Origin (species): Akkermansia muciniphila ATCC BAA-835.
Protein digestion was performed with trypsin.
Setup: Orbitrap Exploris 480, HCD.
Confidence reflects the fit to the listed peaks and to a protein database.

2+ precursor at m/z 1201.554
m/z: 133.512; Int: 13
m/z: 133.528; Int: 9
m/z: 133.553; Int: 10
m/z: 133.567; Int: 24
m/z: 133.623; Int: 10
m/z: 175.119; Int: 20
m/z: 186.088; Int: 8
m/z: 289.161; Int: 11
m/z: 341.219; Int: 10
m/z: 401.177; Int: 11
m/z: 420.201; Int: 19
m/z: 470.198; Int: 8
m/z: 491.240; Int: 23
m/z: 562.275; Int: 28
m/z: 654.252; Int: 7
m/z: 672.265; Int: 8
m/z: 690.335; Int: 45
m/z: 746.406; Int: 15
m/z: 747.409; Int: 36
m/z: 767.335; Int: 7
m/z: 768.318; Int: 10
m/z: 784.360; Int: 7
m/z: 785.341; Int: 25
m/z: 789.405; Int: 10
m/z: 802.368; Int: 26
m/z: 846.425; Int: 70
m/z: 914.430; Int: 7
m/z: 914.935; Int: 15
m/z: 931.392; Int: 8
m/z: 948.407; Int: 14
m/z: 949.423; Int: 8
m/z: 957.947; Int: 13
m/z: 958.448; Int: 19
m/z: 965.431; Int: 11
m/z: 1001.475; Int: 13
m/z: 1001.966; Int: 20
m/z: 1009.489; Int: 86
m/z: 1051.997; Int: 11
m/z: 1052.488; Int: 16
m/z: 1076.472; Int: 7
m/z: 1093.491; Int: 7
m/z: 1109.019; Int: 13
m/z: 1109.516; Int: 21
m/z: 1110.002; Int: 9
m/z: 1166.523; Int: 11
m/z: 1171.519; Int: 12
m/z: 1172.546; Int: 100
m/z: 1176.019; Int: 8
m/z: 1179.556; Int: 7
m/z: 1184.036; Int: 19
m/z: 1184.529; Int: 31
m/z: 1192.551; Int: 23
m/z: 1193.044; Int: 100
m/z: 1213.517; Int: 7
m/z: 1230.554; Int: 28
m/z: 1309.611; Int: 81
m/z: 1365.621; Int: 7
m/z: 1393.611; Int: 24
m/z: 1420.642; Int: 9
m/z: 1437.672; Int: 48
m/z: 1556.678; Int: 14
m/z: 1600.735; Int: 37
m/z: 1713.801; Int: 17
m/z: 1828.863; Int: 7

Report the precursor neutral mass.
Multiplying (m/z − 1.00728) by 2 gives a neutral mass of 2401.093 Da.

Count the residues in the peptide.
Number of residues: 21.

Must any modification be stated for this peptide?
No, nothing to report.

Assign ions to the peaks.
175.119	y1+ +R
289.161	y2+ +N
420.201	y3+ +M
491.240	y4+ +A
562.275	y5+ +A
690.335	y6+ +Q
789.405	y7+ +V
846.425	y8+ +G
1009.489	y9+ +Y
1172.546	y10+ +Y
1309.611	y11+ +H
1437.672	y12+ +Q
1600.735	y13+ +Y
1713.801	y14+ +L
914.430	y15++ +N
957.947	y16++ +S
1001.475	y17++ +S
1051.997	y18++ +T
1109.019	y19++ +N
186.088	b2+ +AN
401.177	b4+ +NT
802.368	b8+
965.431	b9+ +Y
1093.491	b10+ +Q
1230.554	b11+ +H
1393.611	b12+ +Y
1556.678	b13+ +Y
1420.642	y12-NH3+
470.198	b5-H2O+
672.265	b7-NH3+
784.360	b8-H2O+
785.341	b8-NH3+
948.407	b9-NH3+
1076.472	b10-NH3+
1213.517	b11-NH3+
1365.621	a12+
1192.551	precursor-H2O++
1193.044	precursor-NH3++
914.935	y15++ isotope
958.448	y16++ isotope
1109.516	y19++ isotope

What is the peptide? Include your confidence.
ANNTSSNLYQHYYGVQAAMNR [99%]

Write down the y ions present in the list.
y1, y2, y3, y4, y5, y6, y7, y8, y9, y10, y11, y12, y13, y14, y15, y16, y17, y18 and y19.